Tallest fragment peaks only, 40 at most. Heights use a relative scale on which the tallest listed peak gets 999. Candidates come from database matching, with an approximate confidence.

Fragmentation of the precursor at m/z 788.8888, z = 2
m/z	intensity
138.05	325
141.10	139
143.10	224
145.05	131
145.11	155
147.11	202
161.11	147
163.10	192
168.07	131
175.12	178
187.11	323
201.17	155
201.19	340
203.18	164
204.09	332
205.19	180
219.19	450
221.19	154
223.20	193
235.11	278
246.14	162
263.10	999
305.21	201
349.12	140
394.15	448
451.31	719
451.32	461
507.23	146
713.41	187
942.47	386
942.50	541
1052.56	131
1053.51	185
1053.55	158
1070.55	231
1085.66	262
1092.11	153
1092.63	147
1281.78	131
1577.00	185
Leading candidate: DFMIQGGDFDK(itraq8) [99%]
Molecular formula: C63[13C]7H105N16[15N]O22S | Monoisotopic mass: 1575.7546 Da | Error: +5.4 ppm | Share of listed intensity explained: 33% | Cleavages seen: 6 of 10 | Observed mass: 1575.763 Da
Fragment annotation: 235.11 a(2)+, 263.10 b(2)+, 394.15 b(3)+, 451.32 y(1)+, 507.23 b(4)+, 713.41 y(3)+, 942.47 y(6)+, 1052.56 y(7)-H2O+, 1053.51 y(7)-NH3+, 1070.55 y(7)+

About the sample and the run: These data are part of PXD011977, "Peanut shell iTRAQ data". Sample species: Arachis hypogaea. Conditions of this sample: run type: fraction series; material: shell; extract: high-pH reversed-phase peptide fraction; itraq channels: mixed treatment conditions. Enzyme: trypsin. Mass spectrometer: TripleTOF 5600.